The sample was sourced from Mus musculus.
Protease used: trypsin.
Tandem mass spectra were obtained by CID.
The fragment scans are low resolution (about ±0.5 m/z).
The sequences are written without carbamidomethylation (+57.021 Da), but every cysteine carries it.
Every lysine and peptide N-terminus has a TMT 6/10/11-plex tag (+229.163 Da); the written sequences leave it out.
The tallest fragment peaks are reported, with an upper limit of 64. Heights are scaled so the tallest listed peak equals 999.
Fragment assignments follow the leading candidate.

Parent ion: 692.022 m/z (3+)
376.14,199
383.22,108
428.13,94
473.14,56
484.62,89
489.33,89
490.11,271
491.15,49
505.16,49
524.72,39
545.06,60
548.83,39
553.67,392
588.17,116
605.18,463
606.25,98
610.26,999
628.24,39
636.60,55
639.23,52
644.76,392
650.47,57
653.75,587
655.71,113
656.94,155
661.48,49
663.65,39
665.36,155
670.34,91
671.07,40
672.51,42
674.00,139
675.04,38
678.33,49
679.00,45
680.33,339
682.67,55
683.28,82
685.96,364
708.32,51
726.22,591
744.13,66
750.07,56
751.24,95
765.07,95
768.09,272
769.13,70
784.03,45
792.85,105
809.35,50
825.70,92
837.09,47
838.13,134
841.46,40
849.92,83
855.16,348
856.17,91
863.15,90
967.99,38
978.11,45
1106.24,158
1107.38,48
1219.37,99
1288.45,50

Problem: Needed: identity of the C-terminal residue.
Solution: K, that is, lysine.

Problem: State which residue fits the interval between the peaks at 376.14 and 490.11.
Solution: Gap of 113.97 observed, consistent with residue mass 114.04 for asparagine (N).

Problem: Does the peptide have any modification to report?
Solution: No modifications to list.

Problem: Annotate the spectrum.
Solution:
376.14  y1+ +K
490.11  y2+ +N
605.18  y3+ +D
768.09  y4+ +Y
855.16  y5+ +S
428.13  y5++
484.62  y6++ +L
548.83  y7++ +Q
750.07  b4+
863.15  b5+ +L
978.11  b6+ +D
1106.24  b7+ +Q
553.67  b7++
1219.37  b8+ +L
610.26  b8++
653.75  b9++ +S
792.85  b11++ +YD
849.92  b12++ +N
473.14  y2-NH3+
588.17  y3-NH3+
751.24  y4-NH3+
838.13  y5-NH3+
1288.45  b9-H2O+
644.76  b9-H2O++
726.22  b10-H2O++
685.96  precursor-H2O+++
491.15  y2+ 13C
769.13  y4+ 13C
856.17  y5+ 13C
1107.38  b7+ 13C

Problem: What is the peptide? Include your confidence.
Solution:
- NYENLDQLSYDNK	very high, 99%

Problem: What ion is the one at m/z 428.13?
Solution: The peak at m/z 428.13 comes from y5++, that is, the last 5 residues (SYDNK), charge 2+.

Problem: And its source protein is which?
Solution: Glutamate receptor (Grin1, A2AI21), residues 195 to 207.

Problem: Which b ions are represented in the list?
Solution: b4, b5, b6, b7, b8, b9, b11 and b12.